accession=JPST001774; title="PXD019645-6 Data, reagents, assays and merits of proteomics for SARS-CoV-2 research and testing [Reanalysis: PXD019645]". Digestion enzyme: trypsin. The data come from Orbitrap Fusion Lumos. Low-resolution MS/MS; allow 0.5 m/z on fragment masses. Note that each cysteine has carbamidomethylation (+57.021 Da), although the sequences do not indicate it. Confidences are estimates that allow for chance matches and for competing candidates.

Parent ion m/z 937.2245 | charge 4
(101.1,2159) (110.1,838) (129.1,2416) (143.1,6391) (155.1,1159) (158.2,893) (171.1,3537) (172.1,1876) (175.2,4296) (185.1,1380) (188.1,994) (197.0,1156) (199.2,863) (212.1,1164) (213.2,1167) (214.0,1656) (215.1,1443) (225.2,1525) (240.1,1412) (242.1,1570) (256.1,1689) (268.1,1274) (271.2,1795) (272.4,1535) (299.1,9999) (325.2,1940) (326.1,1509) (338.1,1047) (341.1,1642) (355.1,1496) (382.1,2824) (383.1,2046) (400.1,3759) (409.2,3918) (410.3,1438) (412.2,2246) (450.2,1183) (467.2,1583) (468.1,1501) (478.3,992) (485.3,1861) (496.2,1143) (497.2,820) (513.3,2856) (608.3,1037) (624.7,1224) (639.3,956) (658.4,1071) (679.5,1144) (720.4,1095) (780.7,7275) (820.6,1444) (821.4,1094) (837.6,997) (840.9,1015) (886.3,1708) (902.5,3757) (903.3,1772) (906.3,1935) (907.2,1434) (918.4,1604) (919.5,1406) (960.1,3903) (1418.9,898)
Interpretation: GLQLTPGIGGMQQHFFDDEDRTVPSTPTLVVPHR
Reliability: 0.90
Modified residues: none
Formula: C165H257N47O51S
Precursor mass error: +0.2 ppm
Explained intensity: 47%
Bonds covered: 12 of 33
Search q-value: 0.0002
Fragment matches: 299.1: b_3; 780.7: y_14^2+; 143.1: a_2; 175.2: y_1; 409.2: y_3; 960.1: y_17^2+; 902.5: y_16^2+; 171.1: b_2; 513.3: b_5; 412.2: b_4; 485.3: a_5; 271.2: a_3; 918.4: y_8; 410.3: y_3 M+1; 496.2: b_5-NH3; 720.4: y_6; 821.4: y_7; 110.1: imm H